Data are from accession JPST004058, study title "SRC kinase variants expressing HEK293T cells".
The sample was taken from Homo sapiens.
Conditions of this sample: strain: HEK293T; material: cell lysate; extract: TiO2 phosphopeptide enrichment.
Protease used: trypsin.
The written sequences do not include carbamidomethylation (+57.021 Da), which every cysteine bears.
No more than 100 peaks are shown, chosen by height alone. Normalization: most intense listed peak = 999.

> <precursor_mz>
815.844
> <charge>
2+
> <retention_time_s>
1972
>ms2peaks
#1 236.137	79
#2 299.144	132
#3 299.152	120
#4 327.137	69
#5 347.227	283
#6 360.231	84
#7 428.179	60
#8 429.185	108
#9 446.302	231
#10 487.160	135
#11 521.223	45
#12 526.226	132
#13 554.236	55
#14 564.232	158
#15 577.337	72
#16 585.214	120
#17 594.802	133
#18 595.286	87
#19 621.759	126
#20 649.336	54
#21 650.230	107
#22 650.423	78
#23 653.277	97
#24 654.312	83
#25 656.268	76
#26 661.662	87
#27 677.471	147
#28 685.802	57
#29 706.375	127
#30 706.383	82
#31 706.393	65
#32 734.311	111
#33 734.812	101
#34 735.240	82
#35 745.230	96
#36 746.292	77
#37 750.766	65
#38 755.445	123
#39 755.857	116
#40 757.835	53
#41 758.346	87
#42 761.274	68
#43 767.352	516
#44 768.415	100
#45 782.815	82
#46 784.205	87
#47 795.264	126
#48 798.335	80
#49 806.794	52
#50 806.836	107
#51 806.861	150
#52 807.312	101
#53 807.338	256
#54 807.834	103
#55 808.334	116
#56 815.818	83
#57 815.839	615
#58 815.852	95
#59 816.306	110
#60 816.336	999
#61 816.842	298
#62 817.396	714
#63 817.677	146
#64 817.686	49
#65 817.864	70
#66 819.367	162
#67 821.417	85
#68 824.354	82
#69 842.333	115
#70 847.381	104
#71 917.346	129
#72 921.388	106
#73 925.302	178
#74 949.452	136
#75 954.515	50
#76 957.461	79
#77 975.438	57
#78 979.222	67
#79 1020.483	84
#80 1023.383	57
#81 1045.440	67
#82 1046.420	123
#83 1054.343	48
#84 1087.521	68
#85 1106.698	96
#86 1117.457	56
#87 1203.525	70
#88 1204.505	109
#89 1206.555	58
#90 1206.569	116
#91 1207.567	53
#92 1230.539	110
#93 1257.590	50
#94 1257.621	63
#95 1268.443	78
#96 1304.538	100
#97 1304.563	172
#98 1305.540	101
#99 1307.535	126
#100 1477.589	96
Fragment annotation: 299.144 [a2], 327.137 [b2], 347.227 [y3], 428.179 [b3], 446.302 [y4], 577.337 [y5], 706.383 [y6], 734.311 [y13^2+], 734.812 [y13^2+ isotope], 735.240 [b6-18], 806.836 [p-18^2+], 807.338 [p-17^2+], 807.834 [p-17^2+ isotope], 808.334 [p-17^2+ 2nd isotope], 815.839 [p^2+], 816.336 [p^2+ isotope], 816.842 [p^2+ 2nd isotope], 821.417 [y7], 925.302 [b8], 1045.440 [y9], 1054.343 [b9], 1206.569 [y12-98], 1207.567 [y12-98 isotope], 1304.538 [y12], 1305.540 [y12 isotope]
Top candidate: YYTSAS(+79.97)GDEMVSLK
Match confidence: highly likely, 95%
Could also be: none
Modifications: phosphorylation on S6
Calculated mass: 1629.6634 Da
Backbone bonds with an ion: 9 of 13
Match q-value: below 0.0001
Stretches of unproven order: S4-A5, S6-G7, S12-K14